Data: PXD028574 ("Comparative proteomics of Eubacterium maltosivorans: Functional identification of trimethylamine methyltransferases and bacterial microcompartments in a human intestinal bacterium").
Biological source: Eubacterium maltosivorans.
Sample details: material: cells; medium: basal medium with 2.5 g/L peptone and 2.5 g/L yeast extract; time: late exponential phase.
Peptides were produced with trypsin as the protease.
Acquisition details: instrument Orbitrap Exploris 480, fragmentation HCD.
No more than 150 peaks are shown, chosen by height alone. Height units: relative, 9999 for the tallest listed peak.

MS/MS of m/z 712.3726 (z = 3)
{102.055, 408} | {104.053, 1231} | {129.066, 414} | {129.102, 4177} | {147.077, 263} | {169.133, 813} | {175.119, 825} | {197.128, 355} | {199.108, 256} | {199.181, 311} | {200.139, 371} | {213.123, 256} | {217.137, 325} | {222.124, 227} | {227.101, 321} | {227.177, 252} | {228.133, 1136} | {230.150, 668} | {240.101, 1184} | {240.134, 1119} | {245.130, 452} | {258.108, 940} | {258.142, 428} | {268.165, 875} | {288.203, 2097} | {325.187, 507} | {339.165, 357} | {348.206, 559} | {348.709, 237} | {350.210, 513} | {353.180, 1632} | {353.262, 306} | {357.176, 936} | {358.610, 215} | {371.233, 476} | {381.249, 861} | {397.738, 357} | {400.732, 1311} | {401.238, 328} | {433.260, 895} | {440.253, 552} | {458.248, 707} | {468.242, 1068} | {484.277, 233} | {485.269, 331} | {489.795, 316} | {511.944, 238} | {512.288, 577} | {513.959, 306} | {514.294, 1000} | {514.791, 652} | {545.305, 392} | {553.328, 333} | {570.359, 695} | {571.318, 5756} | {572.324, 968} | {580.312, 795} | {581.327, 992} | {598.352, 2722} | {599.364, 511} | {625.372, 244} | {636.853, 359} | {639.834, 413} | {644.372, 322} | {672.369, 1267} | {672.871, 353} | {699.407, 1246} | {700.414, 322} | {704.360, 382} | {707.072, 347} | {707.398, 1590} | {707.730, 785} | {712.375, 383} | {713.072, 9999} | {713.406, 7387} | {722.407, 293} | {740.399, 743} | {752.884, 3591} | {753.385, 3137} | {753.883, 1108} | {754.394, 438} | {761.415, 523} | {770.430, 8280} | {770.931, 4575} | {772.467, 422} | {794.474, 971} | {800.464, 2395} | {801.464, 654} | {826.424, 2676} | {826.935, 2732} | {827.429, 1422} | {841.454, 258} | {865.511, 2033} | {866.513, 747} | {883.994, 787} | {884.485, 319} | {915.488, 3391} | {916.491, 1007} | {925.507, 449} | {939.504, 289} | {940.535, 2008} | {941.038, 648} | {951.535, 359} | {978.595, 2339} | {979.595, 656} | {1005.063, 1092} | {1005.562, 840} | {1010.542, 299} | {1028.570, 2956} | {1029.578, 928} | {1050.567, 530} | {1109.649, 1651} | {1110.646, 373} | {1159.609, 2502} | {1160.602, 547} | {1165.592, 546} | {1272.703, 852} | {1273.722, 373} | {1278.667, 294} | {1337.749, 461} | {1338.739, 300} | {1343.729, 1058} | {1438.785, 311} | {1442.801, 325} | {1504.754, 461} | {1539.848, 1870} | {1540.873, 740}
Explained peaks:
175.119 y1+ +R
288.203 y2+ +I
545.305 y4+ +EQ
644.372 y5+ +V
772.467 y6+ +K
1050.567 y8+ +YD
1165.592 y9+ +D
1278.667 y10+ +I
639.834 y10++
704.360 y11++ +E
1504.754 y12+ +P
752.884 y12++
826.424 y13++ +F
939.504 y15++ +LI
258.108 b2+ +EQ
484.277 b4+ +LI
240.101 b2-H2O+
353.180 b3-H2O+
102.055 a1+
712.375 p+++
753.385 y12++ M+1
753.883 y12++ M+2
Best candidate: EQLIFPEIDYDKVEQIR
Chance of being right: 99%
Chemical formula: C97H151N23O31
Precursor error: +0.6 ppm
Intensity explained: 16%
Bonds covered: 12 of 16
Protein: Large ribosomal subunit protein uL5 (rplE, A0A4P9C8B4)
Measured neutral mass: 2134.096 Da
Order taken from the database: E1-Q2, Y10-D11, E14-Q15
Probably co-isolated: KELNIPVALMLDTKGPEIR, 3+, precursor 713.07. Ions: b4+ 485.269, y4+ 514.294, y5+ 571.318, b5+ 598.352, b7+ 794.474, y7+ 800.464, b8+ 865.511, y8+ 915.488, b9+ 978.595, y9+ 1028.570, y10+ 1159.609, y11+ 1272.703, b12+ 1337.749, y12+ 1343.729, y13+ 1442.801, y14+ 1539.848